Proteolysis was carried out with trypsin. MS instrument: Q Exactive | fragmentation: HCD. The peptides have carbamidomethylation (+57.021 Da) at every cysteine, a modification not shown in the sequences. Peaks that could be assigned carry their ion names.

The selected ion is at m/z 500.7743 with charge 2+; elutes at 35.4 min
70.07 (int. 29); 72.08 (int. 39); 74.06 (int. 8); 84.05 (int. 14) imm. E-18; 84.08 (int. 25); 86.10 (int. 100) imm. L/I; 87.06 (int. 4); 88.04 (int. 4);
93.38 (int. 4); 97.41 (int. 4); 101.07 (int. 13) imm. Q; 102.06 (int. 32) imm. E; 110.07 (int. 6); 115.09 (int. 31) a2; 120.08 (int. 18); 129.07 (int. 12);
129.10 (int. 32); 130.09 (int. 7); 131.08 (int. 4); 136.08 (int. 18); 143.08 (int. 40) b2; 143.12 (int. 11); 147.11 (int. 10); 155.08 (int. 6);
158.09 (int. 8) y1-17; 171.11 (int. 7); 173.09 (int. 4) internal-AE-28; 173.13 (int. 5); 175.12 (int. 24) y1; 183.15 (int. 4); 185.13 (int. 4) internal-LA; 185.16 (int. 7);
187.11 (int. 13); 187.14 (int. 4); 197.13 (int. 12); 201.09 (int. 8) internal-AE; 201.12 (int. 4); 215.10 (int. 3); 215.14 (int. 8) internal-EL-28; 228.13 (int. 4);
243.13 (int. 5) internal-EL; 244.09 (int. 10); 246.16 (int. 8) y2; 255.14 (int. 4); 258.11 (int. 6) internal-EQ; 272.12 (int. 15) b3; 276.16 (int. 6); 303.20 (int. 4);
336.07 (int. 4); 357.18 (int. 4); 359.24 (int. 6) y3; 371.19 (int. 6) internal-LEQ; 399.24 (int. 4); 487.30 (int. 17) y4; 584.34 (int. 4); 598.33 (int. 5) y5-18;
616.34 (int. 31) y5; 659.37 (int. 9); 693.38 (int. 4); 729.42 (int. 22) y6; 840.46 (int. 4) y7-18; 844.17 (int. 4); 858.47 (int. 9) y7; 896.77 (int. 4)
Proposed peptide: AAELEQLAR
Reliability: confident
Precursor mass error: -0.9 ppm | Explained intensity: 54% | Bonds covered: 7 of 8 | Neutral mass: 999.534 Da | Residues whose order the peaks leave open: none